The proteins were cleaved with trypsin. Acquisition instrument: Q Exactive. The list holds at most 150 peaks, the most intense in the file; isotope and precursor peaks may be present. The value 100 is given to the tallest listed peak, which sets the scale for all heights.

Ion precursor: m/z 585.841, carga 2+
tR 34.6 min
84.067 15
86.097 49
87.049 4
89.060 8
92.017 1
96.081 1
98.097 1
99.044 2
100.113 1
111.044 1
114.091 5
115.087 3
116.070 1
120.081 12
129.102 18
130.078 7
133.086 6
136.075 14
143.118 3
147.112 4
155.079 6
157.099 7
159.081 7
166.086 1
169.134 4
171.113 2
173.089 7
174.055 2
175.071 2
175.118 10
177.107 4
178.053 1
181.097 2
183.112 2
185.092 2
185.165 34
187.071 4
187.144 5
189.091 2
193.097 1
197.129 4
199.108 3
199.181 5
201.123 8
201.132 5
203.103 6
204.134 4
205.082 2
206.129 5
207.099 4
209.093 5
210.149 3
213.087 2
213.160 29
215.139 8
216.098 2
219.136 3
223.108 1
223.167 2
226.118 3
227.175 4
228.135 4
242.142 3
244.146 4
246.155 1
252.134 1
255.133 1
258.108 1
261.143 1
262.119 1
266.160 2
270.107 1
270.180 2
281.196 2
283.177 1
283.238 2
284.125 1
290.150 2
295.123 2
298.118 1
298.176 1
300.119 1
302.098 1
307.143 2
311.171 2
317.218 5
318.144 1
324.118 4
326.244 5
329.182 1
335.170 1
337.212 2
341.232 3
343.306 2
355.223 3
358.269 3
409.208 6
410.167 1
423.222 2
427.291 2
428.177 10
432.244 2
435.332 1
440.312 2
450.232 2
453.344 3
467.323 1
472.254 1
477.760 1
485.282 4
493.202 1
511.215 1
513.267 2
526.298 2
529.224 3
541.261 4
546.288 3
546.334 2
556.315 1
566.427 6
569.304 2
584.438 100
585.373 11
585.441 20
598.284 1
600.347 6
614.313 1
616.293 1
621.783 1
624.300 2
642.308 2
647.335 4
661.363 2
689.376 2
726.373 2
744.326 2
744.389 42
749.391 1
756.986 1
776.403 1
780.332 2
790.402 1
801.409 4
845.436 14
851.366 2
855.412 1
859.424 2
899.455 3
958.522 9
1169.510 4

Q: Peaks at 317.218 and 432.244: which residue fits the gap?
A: Gap of 115.026 observed, consistent with residue mass 115.027 for aspartate (D).

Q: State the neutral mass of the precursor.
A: Using (m/z − 1.00728) × 2, the mass is 1169.667 Da.

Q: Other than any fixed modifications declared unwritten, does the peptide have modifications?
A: The answer is no.

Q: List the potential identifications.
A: VLITPTNDLGK (prob. 0.99)

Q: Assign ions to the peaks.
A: 86.10 imm(L/I) | 129.10 y1-H2O | 147.11 y1 | 185.17 a2 | 204.13 y2 | 213.16 b2 | 317.22 y3 | 326.24 b3 | 423.22 y8^2 | 427.29 b4 | 428.18 int PTND | 432.24 y4 | 541.26 int PTNDL | 546.29 y5 | 598.28 int PTNDLG | 647.34 y6 | 726.37 y7-H2O | 744.39 y7 | 845.44 y8 | 958.52 y9

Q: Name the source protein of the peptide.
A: 26S proteasome non-ATPase regulatory subunit 4 homolog (Mcb1, Q9LM05, Physcomitrium patens), residues 61 to 71 (other genes whose proteins hold it: 1).